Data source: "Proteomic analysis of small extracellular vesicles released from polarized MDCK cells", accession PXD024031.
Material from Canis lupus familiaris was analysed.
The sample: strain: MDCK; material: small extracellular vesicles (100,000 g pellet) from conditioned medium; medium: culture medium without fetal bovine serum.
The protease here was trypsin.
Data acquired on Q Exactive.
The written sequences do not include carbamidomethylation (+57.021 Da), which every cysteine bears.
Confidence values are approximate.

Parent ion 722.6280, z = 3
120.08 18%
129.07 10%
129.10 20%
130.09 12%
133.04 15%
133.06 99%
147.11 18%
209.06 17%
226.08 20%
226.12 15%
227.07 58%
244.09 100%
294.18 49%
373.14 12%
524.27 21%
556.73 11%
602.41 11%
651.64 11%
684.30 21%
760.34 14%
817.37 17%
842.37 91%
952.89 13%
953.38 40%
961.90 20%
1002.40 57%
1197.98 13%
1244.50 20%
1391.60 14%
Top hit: DQECNKFNQCGTCTEFK 99%
PTMs: only the fixed ones | Formula: C87H132N26O33S3 | Calculated monoisotopic mass: 2164.8612 Da | Precursor error: +0.4 ppm | Observed mass: 2164.862 Da
Peak labels: b2 = 244.09 | y7 = 842.37 | b2-NH3 = 227.07 | y8 = 1002.40 | y2 = 294.18 | y15-NH3(2+) = 953.38 | y4 = 524.27 | y5 = 684.30 | y1-H2O = 129.10 | y10 = 1244.50 | y15(2+) = 961.90 | b2-H2O = 226.08 | immonium F = 120.08 | y1 = 147.11 | y13(2+) = 817.37 | immonium C(cam) = 133.04 | y12(2+) = 760.34 | y15-H2O(2+) = 952.89 | y1-NH3 = 130.09 | b3 = 373.14 | y9-H2O(2+) = 556.73